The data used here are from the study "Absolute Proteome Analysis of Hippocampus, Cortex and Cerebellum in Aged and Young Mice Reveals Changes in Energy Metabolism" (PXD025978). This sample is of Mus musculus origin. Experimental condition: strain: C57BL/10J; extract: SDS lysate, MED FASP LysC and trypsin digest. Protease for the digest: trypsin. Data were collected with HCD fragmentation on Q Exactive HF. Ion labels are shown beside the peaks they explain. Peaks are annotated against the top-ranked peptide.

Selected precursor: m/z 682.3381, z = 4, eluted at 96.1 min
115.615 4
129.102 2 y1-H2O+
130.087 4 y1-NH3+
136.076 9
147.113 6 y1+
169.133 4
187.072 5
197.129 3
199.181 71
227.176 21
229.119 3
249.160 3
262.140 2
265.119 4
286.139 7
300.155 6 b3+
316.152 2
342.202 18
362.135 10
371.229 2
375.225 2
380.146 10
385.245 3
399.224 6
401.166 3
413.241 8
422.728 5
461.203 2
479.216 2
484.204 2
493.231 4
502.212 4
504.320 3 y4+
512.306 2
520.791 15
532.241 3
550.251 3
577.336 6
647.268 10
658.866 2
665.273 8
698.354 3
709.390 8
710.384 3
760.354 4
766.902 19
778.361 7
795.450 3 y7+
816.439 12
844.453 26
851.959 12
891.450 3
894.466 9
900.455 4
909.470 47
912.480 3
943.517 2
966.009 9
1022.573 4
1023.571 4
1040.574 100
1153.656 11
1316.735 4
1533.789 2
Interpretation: TTPTGWTLDQCIQTGVDNPGHPFIK (confidence 0.60)